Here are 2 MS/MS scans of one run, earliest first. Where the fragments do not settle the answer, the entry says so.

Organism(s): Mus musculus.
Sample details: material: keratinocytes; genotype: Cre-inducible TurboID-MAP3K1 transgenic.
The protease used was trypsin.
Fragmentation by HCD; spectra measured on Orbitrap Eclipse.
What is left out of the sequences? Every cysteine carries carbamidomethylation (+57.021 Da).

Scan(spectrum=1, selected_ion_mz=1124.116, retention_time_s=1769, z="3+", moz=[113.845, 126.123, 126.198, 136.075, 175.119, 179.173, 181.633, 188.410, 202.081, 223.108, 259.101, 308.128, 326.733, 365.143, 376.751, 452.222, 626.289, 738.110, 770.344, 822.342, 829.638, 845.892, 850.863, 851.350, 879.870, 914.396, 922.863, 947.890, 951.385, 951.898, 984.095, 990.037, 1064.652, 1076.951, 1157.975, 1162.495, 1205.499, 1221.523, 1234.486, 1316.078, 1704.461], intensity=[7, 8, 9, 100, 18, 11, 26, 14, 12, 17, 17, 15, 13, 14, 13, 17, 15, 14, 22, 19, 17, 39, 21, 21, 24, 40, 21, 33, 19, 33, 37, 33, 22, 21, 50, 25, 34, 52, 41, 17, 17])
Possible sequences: unknown
Measured neutral mass: 3369.326 Da

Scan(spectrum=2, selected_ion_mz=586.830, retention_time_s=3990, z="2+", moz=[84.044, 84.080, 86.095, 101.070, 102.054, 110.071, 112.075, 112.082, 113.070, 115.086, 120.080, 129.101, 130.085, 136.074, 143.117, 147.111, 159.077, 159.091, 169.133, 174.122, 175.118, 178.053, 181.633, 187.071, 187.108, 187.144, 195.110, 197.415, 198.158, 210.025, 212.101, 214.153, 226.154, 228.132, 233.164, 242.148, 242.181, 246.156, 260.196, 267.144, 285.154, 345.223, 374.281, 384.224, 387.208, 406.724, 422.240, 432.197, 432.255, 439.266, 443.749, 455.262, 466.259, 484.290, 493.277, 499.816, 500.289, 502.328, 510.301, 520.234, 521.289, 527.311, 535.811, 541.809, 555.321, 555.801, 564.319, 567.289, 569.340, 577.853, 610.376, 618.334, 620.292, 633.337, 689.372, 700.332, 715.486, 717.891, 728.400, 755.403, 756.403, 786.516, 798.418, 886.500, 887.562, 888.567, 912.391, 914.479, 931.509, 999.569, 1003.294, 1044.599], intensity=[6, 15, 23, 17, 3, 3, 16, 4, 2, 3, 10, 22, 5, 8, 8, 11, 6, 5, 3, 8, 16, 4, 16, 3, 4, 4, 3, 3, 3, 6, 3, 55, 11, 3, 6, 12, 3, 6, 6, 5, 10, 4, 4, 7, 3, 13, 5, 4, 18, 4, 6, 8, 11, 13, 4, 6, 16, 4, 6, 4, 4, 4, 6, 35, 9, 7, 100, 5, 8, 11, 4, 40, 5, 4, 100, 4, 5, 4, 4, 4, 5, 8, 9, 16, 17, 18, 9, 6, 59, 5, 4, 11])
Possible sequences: no confident match
Measured neutral mass: 1171.645 Da